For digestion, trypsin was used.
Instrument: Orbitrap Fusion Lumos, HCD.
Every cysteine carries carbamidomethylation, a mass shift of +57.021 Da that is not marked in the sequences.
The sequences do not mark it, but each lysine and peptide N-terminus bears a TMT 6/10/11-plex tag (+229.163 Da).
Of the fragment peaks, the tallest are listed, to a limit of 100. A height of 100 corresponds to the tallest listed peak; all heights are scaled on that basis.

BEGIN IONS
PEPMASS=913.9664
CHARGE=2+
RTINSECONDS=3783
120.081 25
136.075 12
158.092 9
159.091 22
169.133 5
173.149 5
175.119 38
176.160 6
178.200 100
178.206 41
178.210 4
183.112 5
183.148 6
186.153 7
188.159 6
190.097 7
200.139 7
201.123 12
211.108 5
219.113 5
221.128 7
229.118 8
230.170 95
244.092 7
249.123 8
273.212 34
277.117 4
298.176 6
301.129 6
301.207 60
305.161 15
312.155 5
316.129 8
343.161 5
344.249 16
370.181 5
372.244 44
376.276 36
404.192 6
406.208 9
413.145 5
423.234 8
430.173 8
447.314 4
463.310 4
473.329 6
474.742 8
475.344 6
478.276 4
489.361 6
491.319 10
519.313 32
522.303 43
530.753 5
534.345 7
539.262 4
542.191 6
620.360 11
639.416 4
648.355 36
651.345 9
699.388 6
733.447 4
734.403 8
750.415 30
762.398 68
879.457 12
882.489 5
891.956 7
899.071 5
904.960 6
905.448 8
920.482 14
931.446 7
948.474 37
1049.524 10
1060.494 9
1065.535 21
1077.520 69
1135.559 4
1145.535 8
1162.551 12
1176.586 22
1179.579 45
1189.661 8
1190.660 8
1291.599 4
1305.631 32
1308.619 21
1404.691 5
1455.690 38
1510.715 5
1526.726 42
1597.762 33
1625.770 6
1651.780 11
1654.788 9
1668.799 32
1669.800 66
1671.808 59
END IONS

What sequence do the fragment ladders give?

For precursor m/z 913.9664 and charge 2+: neutral mass 1825.918 Da.

y series (read from the C-terminus; start 19.018, water plus a proton):
y1 175.119: +156.101 = R
y3 423.234: +248.115 = possibly F + T (order not shown)
y4 522.303: +99.069 = V
y5 651.345: +129.042 = E
y6 750.415: +99.070 = V
y7 879.457: +129.042 = E
y8 1065.535: +186.078 = W
y9 1179.579: +114.044 = N
y10 1308.619: +129.040 = E
y11 1455.690: +147.071 = F
y12 1526.726: +71.036 = A
Whole peptide (MH+) minus the last y ion: 300.20 = A with the terminal +229.16

b ions in order from the N-terminus, measured from a proton (1.007):
b1 301.207: +300.200 = A with the terminal +229.16
b2 372.244: +71.037 = A
b3 519.313: +147.069 = F
b4 648.355: +129.042 = E
b5 762.398: +114.043 = N
b6 948.474: +186.076 = W
b7 1077.520: +129.046 = E
b8 1176.586: +99.066 = V
b9 1305.631: +129.045 = E
b10 1404.691: +99.060 = V
What is left from the last b ion to MH+ less water: 404.22 = unidentified residues

Reading, N- to C-terminus: AAFENWEVEV[248.115]R (unresolved stretches are given as masses).

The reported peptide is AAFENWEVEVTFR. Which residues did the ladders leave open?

Gap 248.115 -> TF (248.116)
Total: 1825.920 Da calculated, 1825.918 Da from the precursor.

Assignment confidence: secure
Ion assignments: [(230.170, "intact tag"), (1077.520, "b7"), (762.398, "b5"), (301.207, "b1"), (1179.579, "y9"), (372.244, "b2"), (522.303, "y4"), (1526.726, "y12"), (1455.690, "y11"), (175.119, "y1"), (948.474, "b6"), (648.355, "b4"), (273.212, "a1"), (1305.631, "b9"), (519.313, "b3"), (750.415, "y6"), (120.081, "immonium F"), (1176.586, "b8"), (159.091, "immonium W"), (1308.619, "y10"), (1065.535, "y8"), (344.249, "a2"), (305.161, "y2-NH3"), (920.482, "a6"), (879.457, "y7"), (1162.551, "y9-NH3"), (201.123, "int(VT)"), (620.360, "a4"), (491.319, "a3"), (1049.524, "a7"), (651.345, "y5"), (158.092, "y1-NH3"), (1060.494, "b7-NH3"), (406.208, "y3-NH3"), (734.403, "a5"), (316.129, "int(WE)"), (430.173, "int(ENW)"), (229.118, "int(EV)"), (423.234, "y3"), (249.123, "int(TF)"), (905.448, "prec-NH3^2+"), (244.092, "int(EN)"), (221.128, "int(TF-CO)"), (931.446, "b6-NH3"), (301.129, "int(NW)"), (904.960, "prec-H2O^2+"), (1404.691, "b10"), (211.108, "int(EV-H2O)"), (219.113, "int(AF)"), (183.112, "int(VT-H2O)"), (1291.599, "y10-NH3"), (277.117, "int(FE)")]